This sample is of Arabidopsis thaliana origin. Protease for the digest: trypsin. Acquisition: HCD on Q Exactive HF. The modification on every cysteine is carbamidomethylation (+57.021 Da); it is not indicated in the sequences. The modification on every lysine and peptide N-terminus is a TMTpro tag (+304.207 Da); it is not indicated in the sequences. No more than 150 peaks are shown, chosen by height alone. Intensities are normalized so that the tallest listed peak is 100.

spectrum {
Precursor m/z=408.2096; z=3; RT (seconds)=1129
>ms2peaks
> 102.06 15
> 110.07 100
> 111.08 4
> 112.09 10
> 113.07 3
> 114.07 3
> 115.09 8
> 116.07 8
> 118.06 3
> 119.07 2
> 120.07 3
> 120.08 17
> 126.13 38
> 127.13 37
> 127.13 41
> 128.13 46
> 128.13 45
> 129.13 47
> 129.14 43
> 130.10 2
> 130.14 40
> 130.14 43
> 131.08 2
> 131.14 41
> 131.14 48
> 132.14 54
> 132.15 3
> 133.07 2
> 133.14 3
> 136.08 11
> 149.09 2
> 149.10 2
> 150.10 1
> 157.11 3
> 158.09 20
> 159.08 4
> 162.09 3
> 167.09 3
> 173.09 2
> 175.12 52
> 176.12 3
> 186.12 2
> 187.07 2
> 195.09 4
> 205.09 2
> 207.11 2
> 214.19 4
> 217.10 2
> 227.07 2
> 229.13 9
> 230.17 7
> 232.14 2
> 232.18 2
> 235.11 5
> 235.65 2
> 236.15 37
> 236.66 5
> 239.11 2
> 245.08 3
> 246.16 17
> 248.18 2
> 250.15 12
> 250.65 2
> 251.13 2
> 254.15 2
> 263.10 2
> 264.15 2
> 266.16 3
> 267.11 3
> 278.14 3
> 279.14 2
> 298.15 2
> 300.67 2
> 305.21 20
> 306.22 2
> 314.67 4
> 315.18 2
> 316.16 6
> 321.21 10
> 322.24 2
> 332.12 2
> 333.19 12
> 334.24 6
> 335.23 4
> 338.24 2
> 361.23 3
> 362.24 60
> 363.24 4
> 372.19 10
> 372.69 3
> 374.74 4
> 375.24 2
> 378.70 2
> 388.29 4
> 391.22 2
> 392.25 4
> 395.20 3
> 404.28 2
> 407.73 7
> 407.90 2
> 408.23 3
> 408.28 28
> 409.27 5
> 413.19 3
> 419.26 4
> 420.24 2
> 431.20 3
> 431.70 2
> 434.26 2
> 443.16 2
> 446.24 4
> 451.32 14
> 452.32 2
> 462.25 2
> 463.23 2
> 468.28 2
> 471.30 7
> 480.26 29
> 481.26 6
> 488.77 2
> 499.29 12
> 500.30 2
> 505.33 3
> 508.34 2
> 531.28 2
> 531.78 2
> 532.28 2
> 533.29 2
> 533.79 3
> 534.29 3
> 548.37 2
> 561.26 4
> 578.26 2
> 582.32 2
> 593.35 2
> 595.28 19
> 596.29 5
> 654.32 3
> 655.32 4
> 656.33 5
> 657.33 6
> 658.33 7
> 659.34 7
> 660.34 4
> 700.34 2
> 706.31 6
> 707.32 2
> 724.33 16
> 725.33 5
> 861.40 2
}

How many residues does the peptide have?
It has 8 residues.

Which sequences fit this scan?
#1 GHEDFSAR | 0.99

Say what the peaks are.
175.12 -> y1 +R | 246.16 -> y2 +A | 333.19 -> y3 +S | 480.26 -> y4 +F | 595.28 -> y5 +D | 724.33 -> y6 +E | 431.20 -> y7(2+) +H | 362.24 -> b1 +G | 499.29 -> b2 +H | 250.15 -> b2(2+) | 314.67 -> b3(2+) +E | 372.19 -> b4(2+) +D | 157.11 -> y1-H2O | 158.09 -> y1-NH3 | 229.13 -> y2-NH3 | 315.18 -> y3-H2O | 316.16 -> y3-NH3 | 462.25 -> y4-H2O | 463.23 -> y4-NH3 | 578.26 -> y5-NH3 | 706.31 -> y6-H2O | 334.24 -> a1 | 471.30 -> a2 | 131.08 -> SA-CO internal | 159.08 -> SA internal | 207.11 -> FS-CO internal | 217.10 -> FS-H2O internal | 227.07 -> ED-H2O internal | 235.11 -> FS internal | 239.11 -> HE-CO internal | 245.08 -> ED internal | 263.10 -> DF internal | 267.11 -> HE internal | 102.06 -> imm(E) | 110.07 -> imm(H) | 112.09 -> imm(R-NH3) | 120.08 -> imm(F) | 305.21 -> tag ion | 126.13 -> reporter | 127.13 -> reporter | 127.13 -> reporter | 128.13 -> reporter | 128.13 -> reporter | 129.13 -> reporter | 129.14 -> reporter | 130.14 -> reporter | 130.14 -> reporter | 131.14 -> reporter | 131.14 -> reporter | 132.14 -> reporter | 132.15 -> reporter | 133.14 -> reporter | 111.08 -> imm(H) isotope | 176.12 -> y1 isotope | 250.65 -> b2(2+) isotope | 306.22 -> tag ion isotope | 363.24 -> b1 isotope | 372.69 -> b4(2+) isotope | 431.70 -> y7(2+) isotope | 481.26 -> y4 isotope | 500.30 -> b2 isotope | 596.29 -> y5 isotope | 707.32 -> y6-H2O isotope | 725.33 -> y6 isotope

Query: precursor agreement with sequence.
The mass error is +0.6 ppm, as the calculated m/z is 408.2094.